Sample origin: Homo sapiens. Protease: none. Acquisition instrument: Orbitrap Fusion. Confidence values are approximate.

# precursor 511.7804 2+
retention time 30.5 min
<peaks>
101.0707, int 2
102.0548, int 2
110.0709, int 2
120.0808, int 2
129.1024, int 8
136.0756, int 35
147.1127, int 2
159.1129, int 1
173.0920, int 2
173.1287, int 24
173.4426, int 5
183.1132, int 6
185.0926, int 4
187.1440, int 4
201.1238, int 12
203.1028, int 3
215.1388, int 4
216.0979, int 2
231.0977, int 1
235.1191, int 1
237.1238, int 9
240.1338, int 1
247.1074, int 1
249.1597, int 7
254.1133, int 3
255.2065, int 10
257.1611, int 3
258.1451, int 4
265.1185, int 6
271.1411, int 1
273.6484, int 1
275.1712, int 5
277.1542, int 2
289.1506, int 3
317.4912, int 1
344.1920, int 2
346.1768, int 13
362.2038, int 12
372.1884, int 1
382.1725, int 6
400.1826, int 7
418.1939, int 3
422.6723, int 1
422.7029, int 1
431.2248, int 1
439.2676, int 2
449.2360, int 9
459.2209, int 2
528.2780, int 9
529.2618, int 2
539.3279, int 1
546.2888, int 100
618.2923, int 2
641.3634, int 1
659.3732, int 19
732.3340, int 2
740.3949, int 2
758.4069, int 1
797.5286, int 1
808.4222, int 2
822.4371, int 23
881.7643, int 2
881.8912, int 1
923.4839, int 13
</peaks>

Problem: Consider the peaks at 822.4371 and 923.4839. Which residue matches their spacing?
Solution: A gap of 101.0468 fits threonine (T), residue mass 101.0477.

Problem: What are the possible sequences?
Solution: VTYLPSSQK
Est. probability: 99%

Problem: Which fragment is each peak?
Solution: 546.2888 -> y(5), 136.0756 -> imm(Y), 173.1287 -> a(2), 822.4371 -> y(7), 659.3732 -> y(6), 346.1768 -> b(3)-H2O, 923.4839 -> y(8), 201.1238 -> b(2), 362.2038 -> y(3), 237.1238 -> int TY-CO, 528.2780 -> y(5)-H2O, 449.2360 -> y(4), 129.1024 -> y(1)-H2O, 249.1597 -> int YL-CO, 400.1826 -> int PSSQ, 183.1132 -> b(2)-H2O, 265.1185 -> int TY, 275.1712 -> y(2), 258.1451 -> y(2)-NH3, 185.0926 -> int PS, 257.1611 -> y(2)-H2O, 216.0979 -> int SQ, 147.1127 -> y(1), 101.0707 -> imm(Q), 529.2618 -> y(5)-NH3, 344.1920 -> y(3)-H2O, 277.1542 -> int YL, 641.3634 -> y(6)-H2O, 247.1074 -> int TY-H2O, 431.2248 -> y(4)-H2O, 273.6484 -> y(5)^2

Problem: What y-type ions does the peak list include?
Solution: y1, y2, y3, y4, y5, y6, y7 and y8.

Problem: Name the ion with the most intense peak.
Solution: m/z 546.2888 is y(5): the last 5 residues (PSSQK), charge 1+.

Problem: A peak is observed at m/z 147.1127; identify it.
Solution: m/z 147.1127 is identified as y(1), representing the last residue (K), charge 1+.

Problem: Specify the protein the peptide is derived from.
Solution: Protein C1orf43 (C1orf43, Q9BWL3), residues 221 to 229.